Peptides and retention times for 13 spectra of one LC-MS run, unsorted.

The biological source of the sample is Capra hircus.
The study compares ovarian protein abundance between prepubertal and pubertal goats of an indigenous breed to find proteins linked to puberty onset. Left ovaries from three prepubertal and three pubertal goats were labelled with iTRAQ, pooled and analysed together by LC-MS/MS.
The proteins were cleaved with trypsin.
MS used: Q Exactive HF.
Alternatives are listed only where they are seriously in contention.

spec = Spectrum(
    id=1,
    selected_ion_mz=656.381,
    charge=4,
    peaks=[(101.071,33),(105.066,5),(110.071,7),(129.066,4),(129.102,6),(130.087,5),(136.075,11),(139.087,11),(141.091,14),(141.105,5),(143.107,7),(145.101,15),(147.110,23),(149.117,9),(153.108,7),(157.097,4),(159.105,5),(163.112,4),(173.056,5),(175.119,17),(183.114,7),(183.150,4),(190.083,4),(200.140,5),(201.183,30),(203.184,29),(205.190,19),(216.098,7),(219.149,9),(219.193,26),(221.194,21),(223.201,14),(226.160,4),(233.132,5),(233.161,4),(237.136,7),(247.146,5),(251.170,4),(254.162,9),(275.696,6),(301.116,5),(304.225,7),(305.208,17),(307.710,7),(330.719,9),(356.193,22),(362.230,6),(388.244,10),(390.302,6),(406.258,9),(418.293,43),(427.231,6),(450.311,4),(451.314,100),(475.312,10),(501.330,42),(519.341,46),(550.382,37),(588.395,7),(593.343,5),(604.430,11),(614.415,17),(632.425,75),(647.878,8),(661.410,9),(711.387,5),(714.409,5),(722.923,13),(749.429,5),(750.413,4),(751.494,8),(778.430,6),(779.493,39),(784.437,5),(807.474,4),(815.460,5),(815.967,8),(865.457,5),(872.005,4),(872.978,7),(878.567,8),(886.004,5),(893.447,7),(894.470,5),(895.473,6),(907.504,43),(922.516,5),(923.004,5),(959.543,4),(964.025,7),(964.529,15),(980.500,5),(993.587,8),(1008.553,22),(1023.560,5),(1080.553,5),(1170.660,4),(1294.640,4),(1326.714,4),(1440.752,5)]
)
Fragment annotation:
- 451.314: y1 +K[iTRAQ8plex]
- 226.160: y1 2+
- 550.382: y2 +V
- 275.696: y2 2+
- 722.923: y10 2+
- 815.460: y12 2+ +GQ
- 872.978: y13 2+ +N[Deamidated]
- 922.516: y14 2+ +V
- 418.293: b1 +[iTRAQ8plex]-L
- 519.341: b2 +T
- 632.425: b3 +L
- 779.493: b4 +F
- 878.567: b5 +V
- 993.587: b6 +N[Deamidated]
- 886.004: b13 2+
- 661.410: y3-NH3
- 964.529: y6-NH3
- 714.409: y10-NH3 2+
- 778.430: y11-NH3 2+
- 501.330: b2-H2O
- 614.415: b3-H2O
- 964.025: b15-H2O 2+
- 390.302: a1
- 604.430: a3
- 751.494: a4
- 173.056: N[Deamidated]G internal
- 216.098: SQ internal
- 254.162: PR internal
- 101.071: imm(Q)
- 305.208: tag ion
- 815.967: y12 2+ isotope
Match: [iTRAQ8plex]-LTLFVN[Deamidated]GQPRPLESSQVK[iTRAQ8plex] (99%)
Retention time: 48.7 min

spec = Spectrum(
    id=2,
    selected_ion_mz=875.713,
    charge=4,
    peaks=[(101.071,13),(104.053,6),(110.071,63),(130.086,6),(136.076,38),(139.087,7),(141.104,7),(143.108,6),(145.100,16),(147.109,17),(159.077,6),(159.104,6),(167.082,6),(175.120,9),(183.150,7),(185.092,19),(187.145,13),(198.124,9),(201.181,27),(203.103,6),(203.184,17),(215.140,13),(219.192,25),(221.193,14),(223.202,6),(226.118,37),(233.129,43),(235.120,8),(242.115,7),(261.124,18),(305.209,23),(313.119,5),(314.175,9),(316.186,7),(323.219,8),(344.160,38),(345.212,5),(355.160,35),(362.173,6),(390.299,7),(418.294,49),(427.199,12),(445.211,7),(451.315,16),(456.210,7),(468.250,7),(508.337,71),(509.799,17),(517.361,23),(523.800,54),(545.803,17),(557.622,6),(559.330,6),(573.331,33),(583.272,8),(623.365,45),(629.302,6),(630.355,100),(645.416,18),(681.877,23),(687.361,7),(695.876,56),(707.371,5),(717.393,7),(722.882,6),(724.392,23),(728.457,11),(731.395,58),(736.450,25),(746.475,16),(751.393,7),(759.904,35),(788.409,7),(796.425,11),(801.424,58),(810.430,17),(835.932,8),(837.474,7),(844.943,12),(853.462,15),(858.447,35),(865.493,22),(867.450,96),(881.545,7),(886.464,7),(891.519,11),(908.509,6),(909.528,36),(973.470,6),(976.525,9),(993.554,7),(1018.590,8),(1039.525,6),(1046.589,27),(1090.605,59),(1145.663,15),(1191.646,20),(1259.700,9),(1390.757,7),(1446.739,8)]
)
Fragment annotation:
- 451.315: y1 +K[iTRAQ8plex]
- 508.337: y2 +G
- 623.365: y3 +N[Deamidated]
- 736.450: y4 +I
- 865.493: y5 +E
- 993.554: y6 +Q
- 1090.605: y7 +P
- 545.803: y7 2+
- 1191.646: y8 +T
- 418.294: b1 +[iTRAQ8plex]-I
- 517.361: b2 +V
- 645.416: b3 +Q
- 746.475: b4 +T
- 909.528: b5 +Y
- 1046.589: b6 +H
- 523.800: b6 2+
- 1145.663: b7 +V
- 573.331: b7 2+
- 1259.700: b8 +N
- 630.355: b8 2+
- 1390.757: b9 +M
- 695.876: b9 2+
- 731.395: b10 2+ +A
- 759.904: b11 2+ +G
- 810.430: b12 2+ +T
- 867.450: b13 2+ +N
- 976.525: y6-NH3
- 728.457: b4-H2O
- 891.519: b5-H2O
- 687.361: b9-NH3 2+
- 722.882: b10-NH3 2+
- 751.393: b11-NH3 2+
- 801.424: b12-H2O 2+
- 858.447: b13-H2O 2+
- 1039.525: b16-NH3 2+
- 390.299: a1
- 1018.590: a6
- 159.077: GT internal
- 185.092: TT-H2O internal
- 187.145: TI-CO internal
- 198.124: PQ-CO internal
- 203.103: TT internal
- 215.140: TI internal
- 226.118: PQ internal
- 233.129: PY-CO internal
- 261.124: PY internal
- 316.186: TTI internal
- 344.160: PYT-H2O internal
- 355.160: PQE internal
- 362.173: PYT internal
- 456.210: TPQE internal
- 583.272: PQEIN[Deamidated] internal
- 101.071: imm(Q)
- 104.053: imm(M)
- 110.071: imm(H)
- 136.076: imm(Y)
Match: [iTRAQ8plex]-IVQTYHVNMAGTNPYTTITPQEIN[Deamidated]GK[iTRAQ8plex] (99%)
Retention time: 47.0 min

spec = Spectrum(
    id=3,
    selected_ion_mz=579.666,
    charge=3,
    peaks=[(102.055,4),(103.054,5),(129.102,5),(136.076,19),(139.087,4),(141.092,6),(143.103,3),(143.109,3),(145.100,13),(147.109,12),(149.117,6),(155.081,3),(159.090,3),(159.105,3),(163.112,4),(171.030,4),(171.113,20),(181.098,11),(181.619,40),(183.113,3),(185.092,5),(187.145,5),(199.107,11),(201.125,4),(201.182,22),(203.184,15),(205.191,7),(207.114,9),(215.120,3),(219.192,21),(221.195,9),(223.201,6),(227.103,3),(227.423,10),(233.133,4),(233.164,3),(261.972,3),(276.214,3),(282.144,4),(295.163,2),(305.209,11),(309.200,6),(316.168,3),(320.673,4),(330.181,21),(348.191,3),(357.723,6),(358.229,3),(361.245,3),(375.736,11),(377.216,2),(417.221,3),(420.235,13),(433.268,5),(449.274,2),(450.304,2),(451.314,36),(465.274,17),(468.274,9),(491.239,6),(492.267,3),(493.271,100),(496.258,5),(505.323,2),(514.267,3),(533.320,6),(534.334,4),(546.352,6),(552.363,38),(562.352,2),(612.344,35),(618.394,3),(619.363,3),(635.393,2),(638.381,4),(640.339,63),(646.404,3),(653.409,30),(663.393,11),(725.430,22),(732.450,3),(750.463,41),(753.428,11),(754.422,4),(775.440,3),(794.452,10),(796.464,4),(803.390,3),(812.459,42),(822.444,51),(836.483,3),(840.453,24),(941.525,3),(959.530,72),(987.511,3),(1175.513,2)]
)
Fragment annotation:
- 451.314: y1 +K[iTRAQ8plex]
- 552.363: y2 +T
- 653.409: y3 +T
- 750.463: y4 +P
- 375.736: y4 2+
- 449.274: y5 2+ +F
- 493.271: b1 +[iTRAQ8plex]-M[Carbamidomethyl]
- 640.339: b2 +F
- 753.428: b3 +L
- 840.453: b4 +S
- 987.511: b5 +F
- 635.393: y3-H2O
- 732.450: y4-H2O
- 822.444: b4-H2O
- 465.274: a1
- 612.344: a2
- 725.430: a3
- 812.459: a4
- 959.530: a5
- 171.113: PT-CO internal
- 181.098: PT-H2O internal
- 199.107: PT internal
- 330.181: FLS-H2O internal
- 348.191: FLS internal
- 305.209: tag ion
Match: [iTRAQ8plex]-M[Carbamidomethyl]FLSFPTTK[iTRAQ8plex] (90%)
Retention time: 51.1 min

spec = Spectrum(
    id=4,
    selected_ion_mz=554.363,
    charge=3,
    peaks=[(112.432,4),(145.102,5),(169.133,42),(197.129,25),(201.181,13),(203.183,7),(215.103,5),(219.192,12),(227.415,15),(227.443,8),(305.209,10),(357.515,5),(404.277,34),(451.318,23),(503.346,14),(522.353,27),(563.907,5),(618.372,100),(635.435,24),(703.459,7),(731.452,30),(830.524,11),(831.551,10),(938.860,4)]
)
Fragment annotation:
- 451.318: y1 +K[iTRAQ8plex]
- 522.353: y2 +A
- 635.435: y3 +I
- 831.551: y5 +PV
- 404.277: b1 +[iTRAQ8plex]-V
- 503.346: b2 +V
- 618.372: b3 +N[Deamidated]
- 731.452: b4 +I
- 830.524: b5 +V
- 703.459: a4
- 169.133: VP-CO internal
- 197.129: VP internal
- 215.103: VN[Deamidated] internal
- 305.209: tag ion
Match: [iTRAQ8plex]-VVN[Deamidated]IVPVIAK[iTRAQ8plex] (99%)
Retention time: 53.0 min

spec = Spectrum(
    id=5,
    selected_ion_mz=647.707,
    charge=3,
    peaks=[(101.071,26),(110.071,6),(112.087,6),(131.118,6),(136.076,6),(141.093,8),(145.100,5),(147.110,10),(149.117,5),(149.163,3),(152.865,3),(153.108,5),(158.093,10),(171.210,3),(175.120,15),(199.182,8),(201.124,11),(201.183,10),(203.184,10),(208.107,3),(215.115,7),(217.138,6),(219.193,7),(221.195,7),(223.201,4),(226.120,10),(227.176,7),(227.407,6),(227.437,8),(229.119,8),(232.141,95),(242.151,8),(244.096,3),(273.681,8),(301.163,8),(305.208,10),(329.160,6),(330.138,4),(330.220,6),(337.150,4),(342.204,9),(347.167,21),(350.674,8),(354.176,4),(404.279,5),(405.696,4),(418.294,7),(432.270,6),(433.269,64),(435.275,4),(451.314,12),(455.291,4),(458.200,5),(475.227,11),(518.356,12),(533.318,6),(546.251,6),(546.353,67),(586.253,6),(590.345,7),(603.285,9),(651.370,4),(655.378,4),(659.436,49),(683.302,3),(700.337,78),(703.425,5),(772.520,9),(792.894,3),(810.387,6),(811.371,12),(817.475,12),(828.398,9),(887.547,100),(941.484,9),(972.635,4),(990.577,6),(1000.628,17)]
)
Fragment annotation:
- 175.120: y1 +R
- 232.141: y2 +G
- 347.167: y3 +N[Deamidated]
- 475.227: y4 +Q
- 603.285: y5 +Q
- 700.337: y6 +P
- 350.674: y6 2+
- 828.398: y7 +Q
- 941.484: y8 +L
- 433.269: b1 +[iTRAQ8plex]-Q
- 546.353: b2 +L
- 659.436: b3 +L
- 772.520: b4 +L
- 887.547: b5 +D
- 1000.628: b6 +I
- 158.093: y1-NH3
- 215.115: y2-NH3
- 329.160: y3-H2O
- 330.138: y3-NH3
- 458.200: y4-NH3
- 586.253: y5-NH3
- 683.302: y6-NH3
- 811.371: y7-NH3
- 518.356: a2
- 972.635: a6
- 199.182: LL-CO internal
- 201.124: LD-CO internal
- 226.120: QP internal
- 227.176: LL internal
- 229.119: LD internal
- 242.151: LQ internal
- 342.204: LLD internal
- 354.176: QPQ internal
- 101.071: imm(Q)
- 112.087: imm(R-NH3)
Match: [iTRAQ8plex]-QLLLDILQPQQN[Deamidated]GR (99%)
Retention time: 57.1 min

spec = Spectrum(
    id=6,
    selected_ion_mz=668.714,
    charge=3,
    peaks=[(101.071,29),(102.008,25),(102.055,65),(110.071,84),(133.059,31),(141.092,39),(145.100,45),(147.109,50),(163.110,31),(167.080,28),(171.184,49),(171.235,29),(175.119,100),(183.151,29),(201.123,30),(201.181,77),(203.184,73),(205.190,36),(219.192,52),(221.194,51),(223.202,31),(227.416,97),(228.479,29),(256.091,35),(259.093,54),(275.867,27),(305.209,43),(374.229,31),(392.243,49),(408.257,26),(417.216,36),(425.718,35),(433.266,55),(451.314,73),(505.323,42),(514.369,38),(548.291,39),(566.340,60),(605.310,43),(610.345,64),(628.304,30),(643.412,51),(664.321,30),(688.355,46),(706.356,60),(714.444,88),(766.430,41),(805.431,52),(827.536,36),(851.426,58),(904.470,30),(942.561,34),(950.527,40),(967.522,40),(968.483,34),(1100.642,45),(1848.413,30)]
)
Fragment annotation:
- 175.119: y1 +R
- 514.369: y4 +LLL
- 643.412: y5 +E
- 714.444: y6 +A
- 827.536: y7 +I
- 942.561: y8 +D
- 1100.642: y10 +GT
- 433.266: b1 +[iTRAQ8plex]-Q
- 548.291: b2 +N[Deamidated]
- 605.310: b3 +G
- 706.356: b4 +T
- 805.431: b5 +V
- 688.355: b4-H2O
- 101.071: imm(Q)
- 102.055: imm(E)
- 305.209: tag ion
Match: [iTRAQ8plex]-QN[Deamidated]GTVVGTDIAELLLR (99%)
Retention time: 59.3 min

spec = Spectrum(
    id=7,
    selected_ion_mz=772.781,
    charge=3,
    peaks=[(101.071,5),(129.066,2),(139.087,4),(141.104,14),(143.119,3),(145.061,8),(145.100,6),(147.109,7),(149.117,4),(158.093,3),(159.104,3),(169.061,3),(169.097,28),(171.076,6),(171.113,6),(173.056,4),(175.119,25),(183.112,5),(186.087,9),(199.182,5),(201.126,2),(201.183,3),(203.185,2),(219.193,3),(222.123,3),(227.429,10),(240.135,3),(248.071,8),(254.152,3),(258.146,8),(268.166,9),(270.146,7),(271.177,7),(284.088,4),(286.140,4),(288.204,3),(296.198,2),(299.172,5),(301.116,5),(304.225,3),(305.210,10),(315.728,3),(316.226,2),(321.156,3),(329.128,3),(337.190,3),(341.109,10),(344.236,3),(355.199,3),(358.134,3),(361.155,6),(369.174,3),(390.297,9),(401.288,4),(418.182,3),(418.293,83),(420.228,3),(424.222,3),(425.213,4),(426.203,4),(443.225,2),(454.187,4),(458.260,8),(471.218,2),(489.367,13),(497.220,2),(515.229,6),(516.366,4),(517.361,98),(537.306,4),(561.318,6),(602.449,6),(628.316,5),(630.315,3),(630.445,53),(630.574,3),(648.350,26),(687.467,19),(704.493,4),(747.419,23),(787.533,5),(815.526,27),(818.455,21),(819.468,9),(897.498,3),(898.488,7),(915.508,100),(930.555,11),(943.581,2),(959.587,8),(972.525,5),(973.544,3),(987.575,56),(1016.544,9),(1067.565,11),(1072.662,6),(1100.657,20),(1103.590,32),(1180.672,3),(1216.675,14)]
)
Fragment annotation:
- 175.119: y1 +R
- 288.204: y2 +I
- 401.288: y3 +I
- 561.318: y4 +C[Carbamidomethyl]
- 648.350: y5 +S
- 747.419: y6 +V
- 818.455: y7 +A
- 915.508: y8 +P
- 458.260: y8 2+
- 1016.544: y9 +T
- 1103.590: y10 +S
- 1216.675: y11 +L
- 418.293: b1 +[iTRAQ8plex]-L
- 517.361: b2 +V
- 630.445: b3 +I
- 687.467: b4 +G
- 815.526: b5 +Q
- 930.555: b6 +N[Deamidated]
- 987.575: b7 +G
- 1100.657: b8 +I
- 158.093: y1-NH3
- 271.177: y2-NH3
- 897.498: y8-H2O
- 898.488: y8-NH3
- 390.297: a1
- 489.367: a2
- 602.449: a3
- 787.533: a5
- 959.587: a7
- 1072.662: a8
- 141.104: PA-CO internal
- 143.119: IG-CO internal
- 145.061: N[Deamidated]G-CO internal
- 169.097: PA internal
- 171.113: IG internal
- 173.056: N[Deamidated]G internal
- 186.087: GQ internal
- 240.135: AVS-H2O internal
- 248.071: SC[Carbamidomethyl] internal
- 258.146: AVS internal
- 268.166: PAV internal
- 270.146: TPA internal
- 286.140: N[Deamidated]GI internal
- 299.172: IGQ internal
- 301.116: GQN[Deamidated] internal
- 355.199: PAVS internal
- 358.134: GQN[Deamidated]G internal
- 361.155: SC[Carbamidomethyl]I internal
- 515.229: PAVSC[Carbamidomethyl] internal
- 628.316: PAVSC[Carbamidomethyl]I internal
- 101.071: imm(Q)
- 305.210: tag ion
Match: [iTRAQ8plex]-LVIGQN[Deamidated]GILSTPAVSC[Carbamidomethyl]IIR (99%)
Retention time: 57.3 min

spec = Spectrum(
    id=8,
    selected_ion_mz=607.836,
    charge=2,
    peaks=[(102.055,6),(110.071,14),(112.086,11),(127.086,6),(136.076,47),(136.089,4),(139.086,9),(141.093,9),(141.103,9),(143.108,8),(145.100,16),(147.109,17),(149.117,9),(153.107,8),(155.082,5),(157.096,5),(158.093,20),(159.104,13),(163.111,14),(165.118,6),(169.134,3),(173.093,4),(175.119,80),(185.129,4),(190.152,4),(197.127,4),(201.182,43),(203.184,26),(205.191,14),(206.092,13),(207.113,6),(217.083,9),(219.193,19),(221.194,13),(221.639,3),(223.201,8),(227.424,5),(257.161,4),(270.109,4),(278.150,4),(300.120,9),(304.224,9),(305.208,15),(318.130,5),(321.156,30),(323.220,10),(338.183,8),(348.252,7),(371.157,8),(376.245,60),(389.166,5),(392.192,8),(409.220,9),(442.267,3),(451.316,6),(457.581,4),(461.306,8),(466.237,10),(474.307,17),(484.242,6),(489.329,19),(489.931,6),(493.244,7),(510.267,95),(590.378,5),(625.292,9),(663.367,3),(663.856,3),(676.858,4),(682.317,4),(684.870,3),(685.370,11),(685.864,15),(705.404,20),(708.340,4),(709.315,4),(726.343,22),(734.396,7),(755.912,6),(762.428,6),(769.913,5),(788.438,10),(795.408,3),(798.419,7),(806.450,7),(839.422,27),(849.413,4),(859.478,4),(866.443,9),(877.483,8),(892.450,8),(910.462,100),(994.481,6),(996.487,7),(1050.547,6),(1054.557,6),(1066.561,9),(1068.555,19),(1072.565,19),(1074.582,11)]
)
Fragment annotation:
- 175.119: y1 +R
- 338.183: y2 +Y
- 409.220: y3 +A
- 510.267: y4 +T
- 625.292: y5 +D
- 726.343: y6 +T
- 839.422: y7 +I
- 376.245: b1 +[iTRAQ8plex]-A
- 489.329: b2 +I
- 590.378: b3 +T
- 705.404: b4 +D
- 806.450: b5 +T
- 877.483: b6 +A
- 158.093: y1-NH3
- 321.156: y2-NH3
- 392.192: y3-NH3
- 493.244: y4-NH3
- 708.340: y6-H2O
- 709.315: y6-NH3
- 788.438: b5-H2O
- 859.478: b6-H2O
- 348.252: a1
- 300.120: TDT-H2O internal
- 318.130: TDT internal
- 389.166: TDTA internal
- 112.086: imm(R-NH3)
- 136.076: imm(Y)
Match: [iTRAQ8plex]-AITDTAYR (99%)
Retention time: 28.6 min

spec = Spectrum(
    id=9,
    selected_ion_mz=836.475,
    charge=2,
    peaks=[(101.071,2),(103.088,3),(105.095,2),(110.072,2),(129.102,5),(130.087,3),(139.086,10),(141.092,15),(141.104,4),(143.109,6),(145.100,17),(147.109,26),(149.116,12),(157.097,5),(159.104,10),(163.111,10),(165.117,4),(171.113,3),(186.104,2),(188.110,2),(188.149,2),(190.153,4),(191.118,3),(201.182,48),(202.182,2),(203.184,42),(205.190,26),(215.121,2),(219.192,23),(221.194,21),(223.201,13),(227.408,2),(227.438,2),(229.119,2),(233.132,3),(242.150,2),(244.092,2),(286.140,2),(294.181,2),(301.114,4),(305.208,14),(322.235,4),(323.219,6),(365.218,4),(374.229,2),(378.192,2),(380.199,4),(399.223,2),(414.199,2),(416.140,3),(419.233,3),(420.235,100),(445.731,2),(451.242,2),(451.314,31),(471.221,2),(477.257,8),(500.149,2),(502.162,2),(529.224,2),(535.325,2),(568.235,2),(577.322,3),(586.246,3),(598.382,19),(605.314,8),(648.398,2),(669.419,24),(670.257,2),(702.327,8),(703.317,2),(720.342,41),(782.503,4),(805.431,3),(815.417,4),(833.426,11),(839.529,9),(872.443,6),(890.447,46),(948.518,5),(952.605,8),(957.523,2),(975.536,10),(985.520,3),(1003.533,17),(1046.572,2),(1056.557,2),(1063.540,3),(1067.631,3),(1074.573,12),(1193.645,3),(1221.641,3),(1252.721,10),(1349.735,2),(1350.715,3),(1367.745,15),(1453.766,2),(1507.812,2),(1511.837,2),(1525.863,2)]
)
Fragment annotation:
- 451.314: y1 +K[iTRAQ8plex]
- 598.382: y2 +F
- 669.419: y3 +A
- 782.503: y4 +I
- 839.529: y5 +G
- 952.605: y6 +L
- 1067.631: y7 +D
- 1252.721: y9 +GQ
- 420.235: b1 +[iTRAQ8plex]-N[Deamidated]
- 477.257: b2 +G
- 605.314: b3 +Q
- 720.342: b4 +D
- 833.426: b5 +L
- 890.447: b6 +G
- 1003.533: b7 +I
- 1074.573: b8 +A
- 1221.641: b9 +F
- 702.327: b4-H2O
- 703.317: b4-NH3
- 815.417: b5-H2O
- 872.443: b6-H2O
- 985.520: b7-H2O
- 1056.557: b8-H2O
- 577.322: a3
- 805.431: a5
- 975.536: a7
- 1046.572: a8
- 1193.645: a9
- 171.113: LG internal
- 229.119: DL internal
- 242.150: GIA internal
- 244.092: QD internal
- 286.140: DLG internal
- 301.114: GQD internal
- 399.223: DLGI internal
- 414.199: GQDL internal
- 101.071: imm(Q)
- 305.208: tag ion
Match: [iTRAQ8plex]-N[Deamidated]GQDLGIAFK[iTRAQ8plex] (99%)
Retention time: 41.9 min

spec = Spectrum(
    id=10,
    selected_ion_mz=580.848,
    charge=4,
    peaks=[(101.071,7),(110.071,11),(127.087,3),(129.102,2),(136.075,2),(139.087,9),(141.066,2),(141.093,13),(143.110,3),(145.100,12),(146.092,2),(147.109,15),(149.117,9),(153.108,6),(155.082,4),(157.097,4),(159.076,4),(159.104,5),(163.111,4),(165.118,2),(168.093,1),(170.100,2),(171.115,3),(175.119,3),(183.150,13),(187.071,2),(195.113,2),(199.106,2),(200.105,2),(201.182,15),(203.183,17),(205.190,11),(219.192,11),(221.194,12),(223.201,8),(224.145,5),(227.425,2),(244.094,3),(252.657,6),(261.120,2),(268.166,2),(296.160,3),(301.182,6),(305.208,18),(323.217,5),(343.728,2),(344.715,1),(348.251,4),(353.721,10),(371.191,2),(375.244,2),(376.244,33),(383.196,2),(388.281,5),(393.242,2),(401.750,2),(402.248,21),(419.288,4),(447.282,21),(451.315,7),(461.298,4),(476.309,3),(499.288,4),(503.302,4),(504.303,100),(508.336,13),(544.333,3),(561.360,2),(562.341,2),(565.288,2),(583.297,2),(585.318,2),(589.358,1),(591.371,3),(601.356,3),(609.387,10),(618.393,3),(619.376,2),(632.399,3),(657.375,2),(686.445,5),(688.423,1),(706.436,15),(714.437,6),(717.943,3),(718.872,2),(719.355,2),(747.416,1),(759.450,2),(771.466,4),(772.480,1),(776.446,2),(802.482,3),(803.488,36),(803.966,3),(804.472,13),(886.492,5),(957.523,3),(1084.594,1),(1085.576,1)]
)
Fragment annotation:
- 451.315: y1 +K[iTRAQ8plex]
- 508.336: y2 +G
- 609.387: y3 +T
- 706.436: y4 +P
- 353.721: y4 2+
- 803.488: y5 +P
- 402.248: y5 2+
- 618.393: y6 2+ +K[iTRAQ8plex]
- 717.943: y8 2+ +AQ
- 803.966: y10 2+ +GN[Deamidated]
- 376.244: b1 +[iTRAQ8plex]-A
- 447.282: b2 +A
- 504.303: b3 +G
- 601.356: b4 +P
- 714.437: b5 +I
- 771.466: b6 +G
- 886.492: b7 +N[Deamidated]
- 957.523: b8 +A
- 1085.576: b9 +Q
- 759.450: b10 2+ +K[iTRAQ8plex]
- 591.371: y3-H2O
- 688.423: y4-H2O
- 344.715: y4-H2O 2+
- 393.242: y5-H2O 2+
- 348.251: a1
- 419.288: a2
- 476.309: a3
- 686.445: a5
- 127.087: GP-CO internal
- 141.066: TG-H2O internal
- 155.082: GP internal
- 159.076: TG internal
- 187.071: N[Deamidated]A internal
- 195.113: PP internal
- 199.106: PT internal
- 268.166: GPI internal
- 296.160: PPT internal
- 561.360: QK[iTRAQ8plex] internal
- 632.399: AQK[iTRAQ8plex] internal
- 101.071: imm(Q)
- 305.208: tag ion
Match: [iTRAQ8plex]-AAGPIGN[Deamidated]AQK[iTRAQ8plex]PPTGK[iTRAQ8plex] (99%)
Retention time: 28.9 min

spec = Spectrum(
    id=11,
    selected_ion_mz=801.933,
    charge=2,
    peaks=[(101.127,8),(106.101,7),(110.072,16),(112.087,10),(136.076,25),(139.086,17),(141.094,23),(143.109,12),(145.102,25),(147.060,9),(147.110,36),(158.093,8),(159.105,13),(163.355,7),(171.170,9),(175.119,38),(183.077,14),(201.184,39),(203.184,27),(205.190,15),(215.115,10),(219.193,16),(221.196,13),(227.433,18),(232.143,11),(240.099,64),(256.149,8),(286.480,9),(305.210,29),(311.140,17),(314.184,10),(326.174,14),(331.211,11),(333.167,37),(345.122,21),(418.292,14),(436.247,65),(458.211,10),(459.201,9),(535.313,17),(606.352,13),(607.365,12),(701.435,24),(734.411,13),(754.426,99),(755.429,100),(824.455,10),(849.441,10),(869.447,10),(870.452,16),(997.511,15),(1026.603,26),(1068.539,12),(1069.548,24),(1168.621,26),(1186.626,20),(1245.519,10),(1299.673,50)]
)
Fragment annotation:
- 175.119: y1 +R
- 232.143: y2 +G
- 331.211: y3 +V
- 607.365: y5 +YI
- 754.426: y6 +F
- 869.447: y7 +N[Deamidated]
- 997.511: y9 +GA
- 1068.539: y10 +A
- 436.247: b1 +[iTRAQ8plex]-M
- 535.313: b2 +V
- 606.352: b3 +A
- 734.411: b5 +GA
- 849.441: b6 +N[Deamidated]
- 158.093: y1-NH3
- 215.115: y2-NH3
- 314.184: y3-NH3
- 112.087: imm(R-NH3)
- 136.076: imm(Y)
- 305.210: tag ion
Match: [iTRAQ8plex]-MVAGAN[Deamidated]FYIVGR (99%)
Retention time: 48.1 min

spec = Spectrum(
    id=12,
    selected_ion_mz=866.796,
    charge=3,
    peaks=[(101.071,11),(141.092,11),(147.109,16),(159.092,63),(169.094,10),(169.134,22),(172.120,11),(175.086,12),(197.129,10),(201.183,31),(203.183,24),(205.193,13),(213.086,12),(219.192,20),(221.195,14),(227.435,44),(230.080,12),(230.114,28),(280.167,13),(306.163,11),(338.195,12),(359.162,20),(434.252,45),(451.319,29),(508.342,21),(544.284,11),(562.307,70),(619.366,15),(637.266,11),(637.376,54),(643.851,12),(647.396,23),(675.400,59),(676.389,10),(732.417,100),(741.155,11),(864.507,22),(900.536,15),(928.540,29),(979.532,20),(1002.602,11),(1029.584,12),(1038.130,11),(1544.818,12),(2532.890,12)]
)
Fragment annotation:
- 451.319: y1 +K[iTRAQ8plex]
- 637.376: y2 +E[Carbamidomethyl]
- 864.507: y4 +NL
- 979.532: y5 +D
- 434.252: b1 +[iTRAQ8plex]-E
- 562.307: b2 +Q
- 675.400: b3 +L
- 732.417: b4 +G
- 928.540: b6 +PV
- 1029.584: b7 +T
- 619.366: y2-H2O
- 647.396: a3
- 169.134: PV-CO internal
- 197.129: PV internal
- 230.114: TQ internal
- 101.071: imm(Q)
- 159.092: imm(W)
Match: [iTRAQ8plex]-EQLGPVTQEFWDNLE[Carbamidomethyl]K[iTRAQ8plex] (90%)
Retention time: 55.6 min

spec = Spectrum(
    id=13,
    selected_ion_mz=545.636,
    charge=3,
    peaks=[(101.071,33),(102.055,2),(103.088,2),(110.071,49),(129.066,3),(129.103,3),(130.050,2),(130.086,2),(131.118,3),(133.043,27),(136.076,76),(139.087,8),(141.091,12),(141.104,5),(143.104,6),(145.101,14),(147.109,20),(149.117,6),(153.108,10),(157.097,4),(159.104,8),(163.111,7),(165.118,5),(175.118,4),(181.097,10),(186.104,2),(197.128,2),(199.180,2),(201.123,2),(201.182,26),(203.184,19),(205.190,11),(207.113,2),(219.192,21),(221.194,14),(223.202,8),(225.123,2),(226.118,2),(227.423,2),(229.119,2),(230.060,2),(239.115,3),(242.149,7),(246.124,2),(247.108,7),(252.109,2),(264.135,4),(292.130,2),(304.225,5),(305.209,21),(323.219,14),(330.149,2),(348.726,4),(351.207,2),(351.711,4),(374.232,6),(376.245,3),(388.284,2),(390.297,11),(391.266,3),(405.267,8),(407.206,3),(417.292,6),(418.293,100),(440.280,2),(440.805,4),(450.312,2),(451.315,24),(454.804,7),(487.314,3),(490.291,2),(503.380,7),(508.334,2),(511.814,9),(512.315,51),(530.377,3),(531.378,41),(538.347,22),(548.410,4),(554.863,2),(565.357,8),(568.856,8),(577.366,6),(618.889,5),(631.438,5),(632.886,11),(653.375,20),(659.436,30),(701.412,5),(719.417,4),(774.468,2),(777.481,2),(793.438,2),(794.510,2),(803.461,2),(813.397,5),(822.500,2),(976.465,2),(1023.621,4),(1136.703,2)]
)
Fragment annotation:
- 451.315: y1 +K[iTRAQ8plex]
- 538.347: y2 +S
- 653.375: y3 +N[Deamidated]
- 813.397: y4 +C[Carbamidomethyl]
- 407.206: y4 2+
- 976.465: y5 +Y
- 418.293: b1 +[iTRAQ8plex]-L
- 531.378: b2 +I
- 659.436: b3 +Q
- 822.500: b4 +Y
- 390.297: a1
- 503.380: a2
- 631.438: a3
- 101.071: imm(Q)
- 133.043: imm(C(cam))
- 136.076: imm(Y)
- 305.209: tag ion
Match: [iTRAQ8plex]-LIQYC[Carbamidomethyl]N[Deamidated]SK[iTRAQ8plex] (99%)
Retention time: 35.1 min